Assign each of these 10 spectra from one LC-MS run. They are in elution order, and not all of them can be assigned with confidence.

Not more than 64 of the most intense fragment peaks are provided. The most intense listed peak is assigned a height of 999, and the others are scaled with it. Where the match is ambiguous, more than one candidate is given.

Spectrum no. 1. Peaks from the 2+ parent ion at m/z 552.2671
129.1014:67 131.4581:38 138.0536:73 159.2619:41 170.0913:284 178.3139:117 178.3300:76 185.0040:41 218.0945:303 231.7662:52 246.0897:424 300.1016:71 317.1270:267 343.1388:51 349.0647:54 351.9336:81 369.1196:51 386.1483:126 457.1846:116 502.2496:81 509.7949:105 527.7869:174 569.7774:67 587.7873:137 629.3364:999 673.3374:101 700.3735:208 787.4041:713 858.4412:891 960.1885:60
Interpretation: NMASAPAASQR [good, 90%]
Monoisotopic mass: 1102.5189 Da
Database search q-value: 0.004
Explained peaks: [(218.0945, "a2"), (246.0897, "b2"), (300.1016, "b3-NH3"), (317.1270, "b3"), (386.1483, "b4-H2O"), (457.1846, "b5-H2O"), (629.3364, "y6"), (700.3735, "y7"), (787.4041, "y8"), (858.4412, "y9")]

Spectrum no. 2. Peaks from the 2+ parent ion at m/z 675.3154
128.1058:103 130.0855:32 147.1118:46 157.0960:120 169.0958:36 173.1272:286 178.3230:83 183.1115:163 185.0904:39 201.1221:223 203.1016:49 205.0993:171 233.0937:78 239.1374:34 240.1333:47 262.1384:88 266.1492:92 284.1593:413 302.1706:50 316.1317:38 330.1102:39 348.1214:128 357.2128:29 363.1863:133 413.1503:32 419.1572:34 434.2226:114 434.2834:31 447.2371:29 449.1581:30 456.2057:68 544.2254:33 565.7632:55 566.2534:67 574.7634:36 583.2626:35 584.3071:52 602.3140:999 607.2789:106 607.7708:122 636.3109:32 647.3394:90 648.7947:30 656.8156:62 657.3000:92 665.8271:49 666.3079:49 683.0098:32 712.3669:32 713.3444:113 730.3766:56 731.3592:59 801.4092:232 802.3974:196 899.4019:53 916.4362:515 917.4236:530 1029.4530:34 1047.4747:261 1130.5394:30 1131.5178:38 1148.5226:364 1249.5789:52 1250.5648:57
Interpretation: VTTMDAQPAATDK selected as M+1 [good, 90%]
Monoisotopic mass: 1347.6340 Da
Explained peaks: [(130.0855, "y1-NH3"), (147.1118, "y1"), (169.0958, "internal PA"), (173.1272, "a2"), (183.1115, "b2-H2O"), (185.0904, "internal TT-H2O"), (201.1221, "b2"), (203.1016, "internal TT"), (205.0993, "internal TM-CO"), (233.0937, "internal TM"), (240.1333, "internal PAA"), (262.1384, "y2"), (284.1593, "b3-H2O"), (302.1706, "b3"), (330.1102, "internal TMD-H2O"), (348.1214, "internal TMD"), (363.1863, "y3"), (419.1572, "internal TMDA"), (434.2226, "y4"), (456.2057, "internal PAATD"), (565.7632, "y11-H2O 2+"), (566.2534, "y11-NH3 2+"), (574.7634, "y11 2+"), (584.3071, "y6-H2O"), (602.3140, "y6"), (666.3079, "precursor-NH3 2+"), (712.3669, "y7-H2O"), (713.3444, "y7-NH3"), (730.3766, "y7"), (801.4092, "y8"), (899.4019, "y9-NH3"), (916.4362, "y9"), (1029.4530, "y10-H2O"), (1047.4747, "y10"), (1148.5226, "y11"), (1249.5789, "y12")]

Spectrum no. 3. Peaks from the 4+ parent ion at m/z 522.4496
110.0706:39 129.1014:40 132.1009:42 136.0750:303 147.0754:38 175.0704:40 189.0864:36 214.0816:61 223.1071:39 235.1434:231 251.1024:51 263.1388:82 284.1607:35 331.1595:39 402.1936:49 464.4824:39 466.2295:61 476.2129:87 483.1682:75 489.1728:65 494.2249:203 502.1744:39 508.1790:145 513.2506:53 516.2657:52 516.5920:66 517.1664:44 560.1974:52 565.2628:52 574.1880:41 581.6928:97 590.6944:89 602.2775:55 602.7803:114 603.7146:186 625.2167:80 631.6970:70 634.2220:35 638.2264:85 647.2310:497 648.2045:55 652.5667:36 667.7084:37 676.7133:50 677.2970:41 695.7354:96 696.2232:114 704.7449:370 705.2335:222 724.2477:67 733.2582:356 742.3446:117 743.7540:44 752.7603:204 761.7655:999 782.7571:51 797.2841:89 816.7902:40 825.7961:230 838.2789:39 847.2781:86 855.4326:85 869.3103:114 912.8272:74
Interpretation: VYSSGAGGDSSSSSSGYHDEL with a calcium ion in place of two protons (+37.947 Da); the site is not settled [good, 90%]
Explained peaks: [(110.0706, "imm. H"), (132.1009, "y1"), (136.0750, "imm. Y"), (147.0754, "internal SS-CO"), (175.0704, "internal SS"), (223.1071, "internal YS-CO"), (235.1434, "a2"), (251.1024, "internal YS"), (263.1388, "b2"), (466.2295, "a5"), (476.2129, "b5-H2O"), (494.2249, "b5"), (560.1974, "y10 2+"), (565.2628, "b6"), (603.7146, "y11 2+"), (638.2264, "y12-H2O 2+"), (647.2310, "y12 2+"), (695.7354, "y13-H2O 2+"), (696.2232, "y5-H2O"), (704.7449, "y13 2+"), (724.2477, "y14-H2O 2+"), (733.2582, "y14 2+"), (752.7603, "y15-H2O 2+"), (761.7655, "y15 2+"), (797.2841, "y16 2+"), (816.7902, "y17-H2O 2+"), (825.7961, "y17 2+"), (869.3103, "y18 2+"), (912.8272, "y19 2+")]

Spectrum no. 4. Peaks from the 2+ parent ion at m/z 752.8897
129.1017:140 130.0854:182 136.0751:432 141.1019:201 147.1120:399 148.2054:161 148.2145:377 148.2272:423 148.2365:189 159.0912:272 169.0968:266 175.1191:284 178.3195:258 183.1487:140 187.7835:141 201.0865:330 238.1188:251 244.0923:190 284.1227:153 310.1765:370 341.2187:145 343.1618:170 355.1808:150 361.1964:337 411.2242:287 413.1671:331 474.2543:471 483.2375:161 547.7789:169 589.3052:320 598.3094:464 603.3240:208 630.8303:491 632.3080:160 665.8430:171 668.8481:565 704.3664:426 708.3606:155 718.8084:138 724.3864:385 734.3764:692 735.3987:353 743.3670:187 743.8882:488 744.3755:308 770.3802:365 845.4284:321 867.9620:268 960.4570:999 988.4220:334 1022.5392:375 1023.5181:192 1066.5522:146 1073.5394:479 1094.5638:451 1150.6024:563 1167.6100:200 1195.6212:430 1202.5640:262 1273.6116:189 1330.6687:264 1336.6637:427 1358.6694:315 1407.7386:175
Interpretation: PAWQMRPGVATYK [firm, 99%]
Monoisotopic mass: 1503.7657 Da
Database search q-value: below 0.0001
Explained peaks: [(129.1017, "y1-H2O"), (130.0854, "y1-NH3"), (136.0751, "imm. Y"), (141.1019, "a2"), (147.1120, "y1"), (159.0912, "imm. W"), (169.0968, "b2"), (310.1765, "y2"), (355.1808, "b3"), (411.2242, "y3"), (483.2375, "b4"), (547.7789, "b10 2+"), (589.3052, "b11-H2O 2+"), (598.3094, "b11 2+"), (668.8481, "y11 2+"), (704.3664, "y12 2+"), (735.3987, "y7"), (743.8882, "precursor-H2O 2+"), (744.3755, "precursor-NH3 2+"), (770.3802, "b6"), (1022.5392, "y9"), (1023.5181, "b9"), (1094.5638, "b10"), (1150.6024, "y10"), (1167.6100, "a11"), (1195.6212, "b11"), (1330.6687, "a12"), (1336.6637, "y11"), (1358.6694, "b12"), (1407.7386, "y12")]

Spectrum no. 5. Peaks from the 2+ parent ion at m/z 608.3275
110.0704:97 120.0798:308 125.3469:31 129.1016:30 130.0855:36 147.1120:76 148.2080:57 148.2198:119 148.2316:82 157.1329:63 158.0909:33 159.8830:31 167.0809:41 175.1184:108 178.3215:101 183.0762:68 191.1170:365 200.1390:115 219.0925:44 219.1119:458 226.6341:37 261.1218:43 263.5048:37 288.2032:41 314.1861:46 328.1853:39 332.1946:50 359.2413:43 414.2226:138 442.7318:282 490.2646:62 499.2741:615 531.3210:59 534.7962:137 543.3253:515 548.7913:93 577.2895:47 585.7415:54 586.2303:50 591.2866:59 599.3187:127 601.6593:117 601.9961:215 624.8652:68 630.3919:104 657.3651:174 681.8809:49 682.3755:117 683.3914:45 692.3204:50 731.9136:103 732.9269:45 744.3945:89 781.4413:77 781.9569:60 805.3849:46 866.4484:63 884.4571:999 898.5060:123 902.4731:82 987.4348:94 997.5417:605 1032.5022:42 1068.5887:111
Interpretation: FALGT(-h2o)SNPSALR [fair, 80%]; FALGTS(-h2o)NPSALR [speculative, 10%]
Explained peaks under the best match: [(120.0798, "imm. F"), (158.0909, "y1-NH3"), (175.1184, "y1"), (191.1170, "a2"), (219.1119, "b2"), (288.2032, "y2"), (314.1861, "b3-H2O"), (332.1946, "b3"), (359.2413, "y3"), (414.2226, "y8 2+"), (442.7318, "y9 2+"), (490.2646, "y10-H2O 2+"), (499.2741, "y10 2+"), (534.7962, "y11 2+"), (543.3253, "y5"), (599.3187, "precursor-H2O 2+"), (657.3651, "y6"), (744.3945, "y7"), (866.4484, "y9-H2O"), (884.4571, "y9"), (997.5417, "y10"), (1068.5887, "y11")]

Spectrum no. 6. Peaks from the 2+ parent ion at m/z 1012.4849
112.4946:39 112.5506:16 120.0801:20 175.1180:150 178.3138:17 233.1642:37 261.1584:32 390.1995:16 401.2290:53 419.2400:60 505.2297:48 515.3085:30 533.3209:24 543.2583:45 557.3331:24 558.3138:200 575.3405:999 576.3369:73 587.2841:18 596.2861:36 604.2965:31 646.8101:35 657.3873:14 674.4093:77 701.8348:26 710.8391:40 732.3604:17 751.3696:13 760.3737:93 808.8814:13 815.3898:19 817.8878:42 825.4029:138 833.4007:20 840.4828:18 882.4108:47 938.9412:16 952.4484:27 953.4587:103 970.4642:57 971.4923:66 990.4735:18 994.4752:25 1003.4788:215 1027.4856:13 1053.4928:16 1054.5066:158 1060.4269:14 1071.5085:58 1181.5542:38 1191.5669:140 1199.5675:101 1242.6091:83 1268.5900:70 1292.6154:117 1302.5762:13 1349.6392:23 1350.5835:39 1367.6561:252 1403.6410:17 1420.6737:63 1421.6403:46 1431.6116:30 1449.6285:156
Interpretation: FLEDVQTHTQC(triox)VPFRR [good, 90%]
Monoisotopic mass: 2022.9582 Da
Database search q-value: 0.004
Explained peaks: [(120.0801, "imm. F"), (175.1180, "y1"), (233.1642, "a2"), (261.1584, "b2"), (390.1995, "b3"), (401.2290, "internal PFR"), (505.2297, "b4"), (557.3331, "y4-H2O"), (558.3138, "y4-NH3"), (575.3405, "y4"), (587.2841, "y9-H2O 2+"), (596.2861, "y9 2+"), (604.2965, "b5"), (646.8101, "y10 2+"), (657.3873, "y5-NH3"), (674.4093, "y5"), (701.8348, "y11-H2O 2+"), (710.8391, "y11 2+"), (732.3604, "b6"), (751.3696, "y12-H2O 2+"), (760.3737, "y12 2+"), (808.8814, "y13-H2O 2+"), (815.3898, "b7-H2O"), (817.8878, "y13 2+"), (825.4029, "y6"), (833.4007, "b7"), (882.4108, "y14 2+"), (952.4484, "b8-H2O"), (953.4587, "y7"), (970.4642, "b8"), (1003.4788, "precursor-H2O 2+"), (1053.4928, "b9-H2O"), (1054.5066, "y8"), (1071.5085, "b9"), (1181.5542, "b10-H2O"), (1191.5669, "y9"), (1199.5675, "b10"), (1292.6154, "y10"), (1403.6410, "y11-NH3"), (1420.6737, "y11"), (1421.6403, "a12"), (1431.6116, "b12-H2O"), (1449.6285, "b12")]

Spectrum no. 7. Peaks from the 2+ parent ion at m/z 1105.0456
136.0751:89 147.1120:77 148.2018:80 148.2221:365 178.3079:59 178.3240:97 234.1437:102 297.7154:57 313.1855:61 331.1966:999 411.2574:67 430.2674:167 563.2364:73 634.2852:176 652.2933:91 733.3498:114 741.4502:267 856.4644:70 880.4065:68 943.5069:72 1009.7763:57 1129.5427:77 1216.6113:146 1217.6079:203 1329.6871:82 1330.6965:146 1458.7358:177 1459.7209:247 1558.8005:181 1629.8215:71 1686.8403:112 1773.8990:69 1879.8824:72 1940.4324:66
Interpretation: ATYTSGAVEIDSASDPTLVPSK [firm, 99%]
Monoisotopic mass: 2208.0798 Da
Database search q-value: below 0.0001
Explained peaks: [(136.0751, "imm. Y"), (147.1120, "y1"), (234.1437, "y2"), (313.1855, "y3-H2O"), (331.1966, "y3"), (411.2574, "internal PTLV"), (430.2674, "y4"), (563.2364, "b6-H2O"), (634.2852, "b7-H2O"), (652.2933, "b7"), (733.3498, "b8-H2O"), (741.4502, "y7"), (856.4644, "y8"), (880.4065, "b9"), (943.5069, "y9"), (1216.6113, "y12"), (1217.6079, "y12 13C"), (1329.6871, "y13"), (1458.7358, "y14")]

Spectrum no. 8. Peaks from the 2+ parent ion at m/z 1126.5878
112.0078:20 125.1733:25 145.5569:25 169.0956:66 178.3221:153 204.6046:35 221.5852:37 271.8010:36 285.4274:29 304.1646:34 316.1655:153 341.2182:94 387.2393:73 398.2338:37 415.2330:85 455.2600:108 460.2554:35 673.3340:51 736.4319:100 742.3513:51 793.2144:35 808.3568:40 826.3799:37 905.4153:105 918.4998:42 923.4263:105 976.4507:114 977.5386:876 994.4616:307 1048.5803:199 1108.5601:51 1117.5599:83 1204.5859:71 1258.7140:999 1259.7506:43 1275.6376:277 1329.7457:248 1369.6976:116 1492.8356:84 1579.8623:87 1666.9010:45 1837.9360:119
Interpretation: PAFVGGGSSYAPLAPGSPALGGPPK [firm, 99%]
Monoisotopic mass: 2251.1637 Da
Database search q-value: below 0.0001
Explained peaks: [(169.0956, "b2"), (304.1646, "internal FVG"), (316.1655, "b3"), (341.2182, "y3"), (387.2393, "a4"), (398.2338, "y4"), (415.2330, "b4"), (455.2600, "y5"), (673.3340, "b8"), (736.4319, "y8"), (742.3513, "b9-H2O"), (905.4153, "b10-H2O"), (923.4263, "b10"), (976.4507, "b11-H2O"), (977.5386, "y11"), (994.4616, "b11"), (1048.5803, "y12"), (1204.5859, "b13"), (1258.7140, "y14"), (1275.6376, "b14"), (1329.7457, "y15"), (1492.8356, "y16"), (1579.8623, "y17"), (1666.9010, "y18"), (1837.9360, "y21")]

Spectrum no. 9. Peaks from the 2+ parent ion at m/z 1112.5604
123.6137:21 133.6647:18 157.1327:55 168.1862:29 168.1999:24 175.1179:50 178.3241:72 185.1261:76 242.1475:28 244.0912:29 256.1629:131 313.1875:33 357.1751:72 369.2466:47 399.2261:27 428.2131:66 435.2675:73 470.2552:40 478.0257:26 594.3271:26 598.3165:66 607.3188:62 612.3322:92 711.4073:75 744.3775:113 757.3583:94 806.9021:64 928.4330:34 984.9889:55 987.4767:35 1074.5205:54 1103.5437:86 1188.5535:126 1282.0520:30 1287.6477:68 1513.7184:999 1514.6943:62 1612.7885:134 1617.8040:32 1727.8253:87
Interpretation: ALALQDVPEVNSGWHGDFIR [firm, 99%]
Monoisotopic mass: 2223.1073 Da
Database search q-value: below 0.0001
Explained peaks: [(157.1327, "a2"), (175.1179, "y1"), (185.1261, "b2"), (242.1475, "internal LQ"), (244.0912, "internal QD"), (256.1629, "b3"), (313.1875, "internal ALQ"), (357.1751, "internal LQD"), (369.2466, "b4"), (428.2131, "internal ALQD"), (435.2675, "y3"), (594.3271, "b6-H2O"), (607.3188, "y5"), (612.3322, "b6"), (711.4073, "b7"), (744.3775, "y6"), (757.3583, "y13 2+"), (806.9021, "y14 2+"), (928.4330, "y16 2+"), (984.9889, "y17 2+"), (987.4767, "y8"), (1074.5205, "y9"), (1103.5437, "precursor-H2O 2+"), (1188.5535, "y10"), (1287.6477, "y11"), (1513.7184, "y13"), (1612.7885, "y14"), (1617.8040, "b15"), (1727.8253, "y15")]

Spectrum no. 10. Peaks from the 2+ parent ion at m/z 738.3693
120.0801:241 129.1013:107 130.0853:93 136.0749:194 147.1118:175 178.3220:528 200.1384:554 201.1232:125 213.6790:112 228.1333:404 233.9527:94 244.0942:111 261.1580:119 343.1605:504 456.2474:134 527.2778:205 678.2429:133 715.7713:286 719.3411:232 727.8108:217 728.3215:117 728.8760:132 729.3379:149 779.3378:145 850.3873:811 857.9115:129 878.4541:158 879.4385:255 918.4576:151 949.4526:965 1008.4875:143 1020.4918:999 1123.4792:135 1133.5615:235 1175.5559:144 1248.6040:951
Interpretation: NIDLAVMD(-h2o)GFGSVR [speculative, 20%]; NIDLAVMDGFGS(-h2o)VR [speculative, 20%]; other [tentative, 60%]
Explained peaks under the best match: [(120.0801, "imm. F"), (200.1384, "a2"), (228.1333, "b2"), (343.1605, "b3"), (456.2474, "b4"), (527.2778, "b5"), (719.3411, "y7"), (850.3873, "y8"), (949.4526, "y9"), (1020.4918, "y10"), (1133.5615, "y11"), (1248.6040, "y12")]

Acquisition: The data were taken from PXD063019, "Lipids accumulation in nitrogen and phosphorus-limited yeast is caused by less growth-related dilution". Species in the dataset: Yarrowia lipolytica and Rhodotorula toruloides. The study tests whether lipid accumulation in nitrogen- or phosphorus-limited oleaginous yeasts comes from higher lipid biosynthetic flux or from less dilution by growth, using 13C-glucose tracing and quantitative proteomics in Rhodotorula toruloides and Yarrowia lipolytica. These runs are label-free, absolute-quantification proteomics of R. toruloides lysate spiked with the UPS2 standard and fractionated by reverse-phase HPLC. Conditions of this sample: strain: IFO0880; material: cells; method: label-free data-dependent acquisition, Orbitrap Fusion Lumos. The proteins were cleaved with trypsin. Fragment ions were generated by HCD.